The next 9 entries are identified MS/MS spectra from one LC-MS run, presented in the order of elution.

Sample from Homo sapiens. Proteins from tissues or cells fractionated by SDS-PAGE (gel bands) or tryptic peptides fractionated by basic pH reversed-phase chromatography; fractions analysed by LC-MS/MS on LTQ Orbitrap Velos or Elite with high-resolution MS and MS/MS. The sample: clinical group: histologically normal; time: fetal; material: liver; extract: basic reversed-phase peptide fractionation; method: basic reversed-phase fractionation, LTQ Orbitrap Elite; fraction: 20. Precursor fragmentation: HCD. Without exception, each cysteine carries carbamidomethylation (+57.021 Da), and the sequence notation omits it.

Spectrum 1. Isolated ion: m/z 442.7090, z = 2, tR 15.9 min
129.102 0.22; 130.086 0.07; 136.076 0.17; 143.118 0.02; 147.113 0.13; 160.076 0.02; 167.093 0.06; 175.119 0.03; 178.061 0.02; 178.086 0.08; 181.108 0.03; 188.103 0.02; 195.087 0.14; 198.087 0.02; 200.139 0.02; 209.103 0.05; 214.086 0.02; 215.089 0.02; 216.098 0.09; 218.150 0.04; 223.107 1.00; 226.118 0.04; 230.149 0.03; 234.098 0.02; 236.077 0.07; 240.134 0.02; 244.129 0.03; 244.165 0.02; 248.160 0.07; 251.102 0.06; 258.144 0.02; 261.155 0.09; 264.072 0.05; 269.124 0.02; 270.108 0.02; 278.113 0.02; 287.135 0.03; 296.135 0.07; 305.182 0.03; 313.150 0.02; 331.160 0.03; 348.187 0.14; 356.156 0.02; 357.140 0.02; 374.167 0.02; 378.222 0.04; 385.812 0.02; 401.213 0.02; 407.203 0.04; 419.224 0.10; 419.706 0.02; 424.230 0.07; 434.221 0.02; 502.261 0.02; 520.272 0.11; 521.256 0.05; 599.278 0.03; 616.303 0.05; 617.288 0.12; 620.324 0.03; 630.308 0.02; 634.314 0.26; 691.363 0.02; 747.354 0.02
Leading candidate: SYNTASNK
How sure: 99%
Modified residues: none; Chemical formula: C36H57N11O15; Monoisotopic mass: 883.4036 Da; Bonds covered: 6 of 7
Ions assigned: 129.102 is y1-H2O+; 130.086 is y1-NH3+; 136.076 is immonium Y; 147.113 is y1+; 188.103 is int. NT-CO; 198.087 is int. NT-H2O; 216.098 is int. NT; 223.107 is a2+; 244.129 is y2-NH3+; 251.102 is b2+; 261.155 is y2+; 269.124 is int. NTA-H2O; 278.113 is int. YN; 287.135 is int. NTA; 331.160 is y3-NH3+; 348.187 is y3+; 374.167 is int. NTAS; 401.213 is y4-H2O+; 419.224 is y4+; 502.261 is y5-H2O+; 520.272 is y5+; 616.303 is y6-H2O+; 617.288 is y6-NH3+; 634.314 is y6+

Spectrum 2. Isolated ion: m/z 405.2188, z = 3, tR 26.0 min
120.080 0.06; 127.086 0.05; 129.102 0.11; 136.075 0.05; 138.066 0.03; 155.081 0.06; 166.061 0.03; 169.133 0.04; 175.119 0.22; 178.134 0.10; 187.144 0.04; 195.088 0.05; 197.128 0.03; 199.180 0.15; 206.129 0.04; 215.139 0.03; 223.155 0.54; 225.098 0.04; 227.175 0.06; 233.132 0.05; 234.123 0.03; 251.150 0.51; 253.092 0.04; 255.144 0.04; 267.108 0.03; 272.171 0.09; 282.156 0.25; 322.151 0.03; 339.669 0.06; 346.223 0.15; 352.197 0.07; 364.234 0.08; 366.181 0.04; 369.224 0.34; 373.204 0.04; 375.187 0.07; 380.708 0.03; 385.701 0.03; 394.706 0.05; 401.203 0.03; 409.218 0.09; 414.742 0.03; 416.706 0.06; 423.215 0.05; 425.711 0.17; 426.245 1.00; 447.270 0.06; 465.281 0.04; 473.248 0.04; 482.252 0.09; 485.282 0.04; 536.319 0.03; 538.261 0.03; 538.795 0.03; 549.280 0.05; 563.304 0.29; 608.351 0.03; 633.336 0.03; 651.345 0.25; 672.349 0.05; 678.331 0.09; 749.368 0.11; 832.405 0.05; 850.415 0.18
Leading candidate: HLLTADHGPPR
How sure: 99%
Modified residues: none; Chemical formula: C53H84N18O15; Monoisotopic mass: 1212.6364 Da; Bonds covered: 10 of 10
Ions assigned: 127.086 is int. GP-CO; 155.081 is int. GP; 175.119 is y1+; 187.144 is int. LT-CO; 195.088 is int. HG; 197.128 is int. LT-H2O; 199.180 is int. LL-CO; 215.139 is int. LT; 223.155 is a2+; 225.098 is int. DH-CO; 227.175 is int. LL; 251.150 is b2+; 253.092 is int. DH; 255.144 is y2-NH3+; 272.171 is y2+; 282.156 is y5++; 339.669 is y6++; 346.223 is b3-H2O+; 352.197 is y3-NH3+; 364.234 is b3+; 366.181 is y7-H2O++; 369.224 is y3+; 375.187 is y7++; 385.701 is b7-H2O++; 394.706 is b7++; 401.203 is int. LTAD; 409.218 is y4-NH3+; 416.706 is y8-H2O++; 423.215 is b8++; 425.711 is y8++; 426.245 is y4+; 447.270 is b4-H2O+; 465.281 is b4+; 473.248 is y9-H2O++; 482.252 is y9++; 536.319 is b5+; 538.795 is y10++; 563.304 is y5+; 633.336 is b6-H2O+; 651.345 is b6+; 678.331 is y6+; 749.368 is y7+; 832.405 is y8-H2O+; 850.415 is y8+

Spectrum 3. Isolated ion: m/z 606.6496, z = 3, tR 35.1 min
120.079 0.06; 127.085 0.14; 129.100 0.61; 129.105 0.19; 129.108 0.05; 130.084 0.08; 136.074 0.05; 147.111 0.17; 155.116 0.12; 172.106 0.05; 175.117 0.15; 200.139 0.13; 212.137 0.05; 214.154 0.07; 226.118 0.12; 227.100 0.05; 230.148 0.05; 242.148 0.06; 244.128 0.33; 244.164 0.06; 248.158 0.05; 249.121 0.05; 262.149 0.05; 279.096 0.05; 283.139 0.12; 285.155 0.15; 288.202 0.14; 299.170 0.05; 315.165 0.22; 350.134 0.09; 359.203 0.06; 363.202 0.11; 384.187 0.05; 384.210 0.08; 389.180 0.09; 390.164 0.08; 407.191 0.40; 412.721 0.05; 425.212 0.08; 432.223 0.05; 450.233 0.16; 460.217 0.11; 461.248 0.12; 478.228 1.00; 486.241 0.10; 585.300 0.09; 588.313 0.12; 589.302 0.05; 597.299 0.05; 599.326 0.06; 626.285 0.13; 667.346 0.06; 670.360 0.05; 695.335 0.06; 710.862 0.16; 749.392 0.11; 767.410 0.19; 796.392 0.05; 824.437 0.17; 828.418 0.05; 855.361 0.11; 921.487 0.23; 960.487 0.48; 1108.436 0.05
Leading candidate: VGQLSSGTKPNPQVYSR
How sure: 90%
Modified residues: none; Chemical formula: C78H128N24O26; Monoisotopic mass: 1816.9432 Da; Bonds covered: 9 of 16
Ions assigned: 129.100 is a2+; 136.074 is immonium Y; 175.117 is y1+; 262.149 is y2+; 285.155 is b3+; 299.170 is int. GQL; 425.212 is y3+; 432.223 is y7++; 478.228 is int. QVYS; 667.346 is y12++; 710.862 is y13++; 749.392 is y6+; 767.410 is y14++; 960.487 is y8+

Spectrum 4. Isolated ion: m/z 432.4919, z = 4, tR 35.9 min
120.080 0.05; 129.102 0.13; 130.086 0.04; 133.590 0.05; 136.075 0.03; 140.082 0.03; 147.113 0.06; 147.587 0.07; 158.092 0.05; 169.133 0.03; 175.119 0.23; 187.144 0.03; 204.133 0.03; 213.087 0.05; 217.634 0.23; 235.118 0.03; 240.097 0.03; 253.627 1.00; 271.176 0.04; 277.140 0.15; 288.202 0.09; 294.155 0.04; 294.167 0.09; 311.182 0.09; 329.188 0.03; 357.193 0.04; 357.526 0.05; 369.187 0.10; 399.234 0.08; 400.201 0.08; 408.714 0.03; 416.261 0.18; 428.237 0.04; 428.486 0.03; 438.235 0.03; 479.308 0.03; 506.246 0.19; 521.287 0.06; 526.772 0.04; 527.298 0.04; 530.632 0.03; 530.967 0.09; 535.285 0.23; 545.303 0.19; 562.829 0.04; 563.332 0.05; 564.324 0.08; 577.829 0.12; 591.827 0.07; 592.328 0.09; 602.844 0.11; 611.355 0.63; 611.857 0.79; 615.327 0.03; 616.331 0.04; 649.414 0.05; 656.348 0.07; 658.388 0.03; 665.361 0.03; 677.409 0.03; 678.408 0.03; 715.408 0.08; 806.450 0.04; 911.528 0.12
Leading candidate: HRPDPGRPVGLEQLR
How sure: 99%
Modified residues: none; Chemical formula: C74H123N27O21; Monoisotopic mass: 1725.9387 Da; Bonds covered: 11 of 14
Ions assigned: 147.587 is b2++; 158.092 is y1-NH3+; 175.119 is y1+; 213.087 is int. PD; 253.627 is b4++; 271.176 is y2-NH3+; 277.140 is b2-NH3+; 288.202 is y2+; 294.167 is b2+; 311.182 is int. PGR; 357.193 is b10+++; 357.526 is b10+++ 13C; 369.187 is int. RPD; 399.234 is y3-NH3+; 400.201 is b7-NH3++; 408.714 is b7++; 416.261 is y3+; 428.237 is parent-NH3++++; 428.486 is parent-NH3++++ 13C; 506.246 is b4+; 526.772 is b10-NH3++; 527.298 is y4-H2O+; 530.632 is y14+++; 535.285 is b10++; 545.303 is y4+; 562.829 is y10++; 563.332 is y10++ 13C; 564.324 is int. PGRPVG; 591.827 is b11++; 592.328 is b11++ 13C; 602.844 is y11-NH3++; 611.355 is y11++; 611.857 is y11++ 13C; 656.348 is b12++; 658.388 is y5+; 715.408 is y6+; 911.528 is y8+

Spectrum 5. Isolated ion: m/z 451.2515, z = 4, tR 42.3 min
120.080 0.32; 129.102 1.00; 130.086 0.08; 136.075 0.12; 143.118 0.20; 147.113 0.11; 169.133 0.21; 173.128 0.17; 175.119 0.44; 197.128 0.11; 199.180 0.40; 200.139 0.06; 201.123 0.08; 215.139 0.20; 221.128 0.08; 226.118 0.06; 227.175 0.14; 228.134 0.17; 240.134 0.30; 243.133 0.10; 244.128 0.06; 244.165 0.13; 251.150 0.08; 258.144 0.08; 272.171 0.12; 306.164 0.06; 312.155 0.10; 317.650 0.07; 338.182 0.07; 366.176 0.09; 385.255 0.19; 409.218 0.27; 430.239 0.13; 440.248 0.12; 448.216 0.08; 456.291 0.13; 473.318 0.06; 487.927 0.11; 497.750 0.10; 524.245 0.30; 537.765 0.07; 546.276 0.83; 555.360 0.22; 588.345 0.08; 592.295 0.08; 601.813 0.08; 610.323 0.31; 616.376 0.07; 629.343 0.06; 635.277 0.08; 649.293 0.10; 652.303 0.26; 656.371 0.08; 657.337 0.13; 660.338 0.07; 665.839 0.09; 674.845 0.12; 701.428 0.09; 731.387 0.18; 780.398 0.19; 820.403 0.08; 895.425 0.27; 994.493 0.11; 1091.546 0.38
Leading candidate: GGLILEKPVDKQDAYR
How sure: 99%
Modified residues: none; Chemical formula: C80H132N22O25; Monoisotopic mass: 1800.9734 Da; Bonds covered: 13 of 15
Ions assigned: 136.075 is immonium Y; 169.133 is int. PV-CO; 175.119 is y1+; 197.128 is int. PV; 199.180 is int. LI-CO; 200.139 is a3+; 215.139 is int. LE-CO; 227.175 is int. LI; 228.134 is b3+; 240.134 is int. EK-H2O; 243.133 is int. LE; 244.128 is int. DK; 258.144 is int. EK; 312.155 is int. PVD; 317.650 is y5-H2O++; 338.182 is y2+; 409.218 is y3+; 440.248 is int. KPVD; 448.216 is y7++; 487.927 is y12+++; 497.750 is y8++; 524.245 is y4+; 537.765 is y9-NH3++; 546.276 is y9++; 601.813 is y10-NH3++; 610.323 is y10++; 635.277 is y5-NH3+; 652.303 is y5+; 665.839 is y11-H2O++; 674.845 is y11++; 731.387 is y12++; 780.398 is y6+; 895.425 is y7+; 994.493 is y8+; 1091.546 is y9+

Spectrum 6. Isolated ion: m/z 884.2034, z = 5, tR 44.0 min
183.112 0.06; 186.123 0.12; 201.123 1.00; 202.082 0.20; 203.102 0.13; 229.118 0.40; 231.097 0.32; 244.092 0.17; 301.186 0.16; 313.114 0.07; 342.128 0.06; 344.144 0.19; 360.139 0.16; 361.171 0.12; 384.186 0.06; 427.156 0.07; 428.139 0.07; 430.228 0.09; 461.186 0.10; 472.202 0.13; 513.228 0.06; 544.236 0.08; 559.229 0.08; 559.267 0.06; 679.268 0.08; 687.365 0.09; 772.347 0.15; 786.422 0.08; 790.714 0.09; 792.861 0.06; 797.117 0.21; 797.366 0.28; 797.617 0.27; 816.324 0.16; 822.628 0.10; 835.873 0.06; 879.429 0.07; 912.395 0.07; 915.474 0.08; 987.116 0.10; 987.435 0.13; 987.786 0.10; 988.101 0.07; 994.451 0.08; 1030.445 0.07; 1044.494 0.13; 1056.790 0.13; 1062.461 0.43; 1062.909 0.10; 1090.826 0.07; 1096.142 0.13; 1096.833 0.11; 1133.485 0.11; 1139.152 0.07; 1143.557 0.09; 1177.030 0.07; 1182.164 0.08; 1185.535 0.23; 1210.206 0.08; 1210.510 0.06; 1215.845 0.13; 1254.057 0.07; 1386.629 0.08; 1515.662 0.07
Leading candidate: DLDQSNVTEETPEGEEHHPVADTENKENEVEEVKEEGPK
How sure: 90%
Modified residues: none; Chemical formula: C182H282N50O78; Monoisotopic mass: 4415.9637 Da; Bonds covered: 13 of 38
Ions assigned: 201.123 is a2+; 229.118 is b2+; 301.186 is y3+; 342.128 is int. TEE-H2O; 344.144 is b3+; 360.139 is int. TEE; 430.228 is y4+; 461.186 is int. TEET; 472.202 is b4+; 559.229 is b5+; 559.267 is y5+; 679.268 is int. PEGEEH; 687.365 is y6+; 772.347 is b7+; 790.714 is y21+++; 879.429 is y15++; 915.474 is y8+; 987.116 is y26+++

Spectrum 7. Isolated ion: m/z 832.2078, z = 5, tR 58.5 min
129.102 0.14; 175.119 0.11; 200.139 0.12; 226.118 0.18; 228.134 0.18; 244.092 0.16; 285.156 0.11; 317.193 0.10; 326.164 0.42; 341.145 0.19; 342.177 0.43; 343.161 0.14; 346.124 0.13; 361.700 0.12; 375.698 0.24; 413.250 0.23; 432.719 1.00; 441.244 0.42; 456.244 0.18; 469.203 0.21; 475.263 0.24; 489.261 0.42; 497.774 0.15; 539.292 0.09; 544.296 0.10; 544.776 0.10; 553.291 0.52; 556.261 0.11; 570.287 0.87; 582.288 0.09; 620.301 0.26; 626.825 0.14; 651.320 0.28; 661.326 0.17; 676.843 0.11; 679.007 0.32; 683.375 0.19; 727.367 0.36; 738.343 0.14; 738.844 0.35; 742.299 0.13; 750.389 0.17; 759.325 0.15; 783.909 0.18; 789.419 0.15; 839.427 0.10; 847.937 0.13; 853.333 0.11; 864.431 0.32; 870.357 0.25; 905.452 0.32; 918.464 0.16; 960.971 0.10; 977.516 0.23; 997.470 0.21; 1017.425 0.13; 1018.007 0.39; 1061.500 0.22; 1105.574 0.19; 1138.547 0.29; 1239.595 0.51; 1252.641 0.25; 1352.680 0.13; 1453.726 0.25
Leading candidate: RLEHDVNIQFPDKDDGNQPQDQITITGYEKNTEAAR isolated at M+1
How sure: 90%
Modified residues: none; Chemical formula: C176H275N53O64; Monoisotopic mass: 4154.9893 Da; Bonds covered: 20 of 35
Ions assigned: 175.119 is y1+; 200.139 is int. NI-CO; 226.118 is int. QP; 228.134 is int. NI; 244.092 is int. QD; 317.193 is y3+; 326.164 is b5++; 341.145 is int. PQD; 375.698 is b6++; 432.719 is b7++; 469.203 is int. QPQD; 489.261 is b8++; 544.776 is b9-NH3++; 553.291 is b9++; 582.288 is int. PQDQI; 620.301 is y11++; 626.825 is b10++; 651.320 is b5+; 661.326 is y6+; 676.843 is y12++; 679.007 is y18+++; 727.367 is y13++; 750.389 is b6+; 783.909 is y14++; 789.419 is y7+; 839.427 is y15-NH3++; 847.937 is y15++; 864.431 is b7+; 905.452 is y16++; 918.464 is y8+; 960.971 is y17-NH3++; 977.516 is b8+; 997.470 is b17++; 1018.007 is y18++; 1061.500 is b18++; 1105.574 is b9+; 1138.547 is y10+; 1239.595 is y11+; 1252.641 is b10+; 1352.680 is y12+; 1453.726 is y13+

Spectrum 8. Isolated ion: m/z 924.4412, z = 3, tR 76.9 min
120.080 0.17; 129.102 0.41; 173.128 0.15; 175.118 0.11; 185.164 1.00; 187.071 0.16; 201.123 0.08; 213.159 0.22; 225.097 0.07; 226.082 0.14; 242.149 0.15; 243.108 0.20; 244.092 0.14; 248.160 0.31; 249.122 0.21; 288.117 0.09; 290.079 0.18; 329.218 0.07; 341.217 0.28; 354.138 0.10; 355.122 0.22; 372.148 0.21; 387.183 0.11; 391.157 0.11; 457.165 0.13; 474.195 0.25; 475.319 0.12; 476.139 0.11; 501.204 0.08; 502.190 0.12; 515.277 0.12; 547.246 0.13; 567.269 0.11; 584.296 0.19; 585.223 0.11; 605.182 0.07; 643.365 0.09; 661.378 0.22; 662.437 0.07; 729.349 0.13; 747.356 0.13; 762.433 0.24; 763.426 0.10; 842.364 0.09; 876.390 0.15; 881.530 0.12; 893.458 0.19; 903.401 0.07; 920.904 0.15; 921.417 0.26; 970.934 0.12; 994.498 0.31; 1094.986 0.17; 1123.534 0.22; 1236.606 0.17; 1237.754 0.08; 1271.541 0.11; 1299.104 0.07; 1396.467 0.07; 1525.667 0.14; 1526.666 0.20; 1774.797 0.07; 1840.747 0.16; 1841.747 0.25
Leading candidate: VIQNEFTVGEECELETMTGEKVKT
How sure: 90%
Modified residues: only the fixed ones; Chemical formula: C117H191N29O44S2; Monoisotopic mass: 2770.3041 Da; Bonds covered: 10 of 23
Ions assigned: 120.080 is immonium F; 185.164 is a2+; 213.159 is b2+; 248.160 is y2+; 288.117 is int. TGE; 329.218 is y3-H2O+; 341.217 is b3+; 354.138 is int. QNE-H2O; 372.148 is int. QNE; 387.183 is int. TVGE; 391.157 is int. NEF; 475.319 is y4+; 476.139 is int. GEEC; 567.269 is b5-NH3+; 584.296 is b5+; 643.365 is y6-H2O+; 661.378 is y6+; 762.433 is y7+; 893.458 is y8+; 920.904 is y16++; 994.498 is y9+; 1271.541 is y22-NH3++

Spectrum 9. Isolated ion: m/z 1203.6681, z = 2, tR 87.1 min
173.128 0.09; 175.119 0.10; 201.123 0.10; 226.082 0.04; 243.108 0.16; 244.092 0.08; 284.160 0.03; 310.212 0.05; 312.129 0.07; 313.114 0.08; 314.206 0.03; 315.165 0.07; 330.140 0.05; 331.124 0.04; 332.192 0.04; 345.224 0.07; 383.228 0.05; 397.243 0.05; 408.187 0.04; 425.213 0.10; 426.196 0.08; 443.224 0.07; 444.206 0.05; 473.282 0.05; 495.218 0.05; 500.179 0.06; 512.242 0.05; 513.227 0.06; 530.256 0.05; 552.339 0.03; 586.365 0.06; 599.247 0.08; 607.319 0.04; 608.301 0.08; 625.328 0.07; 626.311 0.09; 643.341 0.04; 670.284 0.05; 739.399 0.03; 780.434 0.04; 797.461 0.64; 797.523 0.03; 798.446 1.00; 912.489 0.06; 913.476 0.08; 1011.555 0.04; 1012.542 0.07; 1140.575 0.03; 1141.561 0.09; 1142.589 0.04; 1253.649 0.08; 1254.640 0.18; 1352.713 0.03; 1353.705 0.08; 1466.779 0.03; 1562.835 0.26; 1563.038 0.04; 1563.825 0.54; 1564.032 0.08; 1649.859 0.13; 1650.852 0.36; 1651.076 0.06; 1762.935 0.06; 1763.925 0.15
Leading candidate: TVNQSLLSPLVLEVDPN(+0.98)IQAVR
How sure: 90%
Not ruled out: TVNQSLLSPLVLEVDPNIQAVR isolated at M+1 - 10%
Modified residues: deamidation on N17; Chemical formula: C106H180N28O35; Monoisotopic mass: 2405.3166 Da; Bonds covered: 12 of 21
Ions assigned (best match): 173.128 is a2+; 175.119 is y1+; 201.123 is b2+; 310.212 is int. PLV; 312.129 is int. NQS-H2O; 314.206 is int. SLL; 315.165 is b3+; 330.140 is int. NQS; 345.224 is y3+; 397.243 is int. SPLV; 425.213 is b4-H2O+; 426.196 is b4-NH3+; 443.224 is b4+; 473.282 is y4+; 512.242 is b5-H2O+; 513.227 is b5-NH3+; 530.256 is b5+; 552.339 is int. PLVLE; 586.365 is y5+; 625.328 is b6-H2O+; 626.311 is b6-NH3+; 643.341 is b6+; 739.399 is b7-NH3+; 798.446 is y7+; 913.476 is y8+; 1012.542 is y9+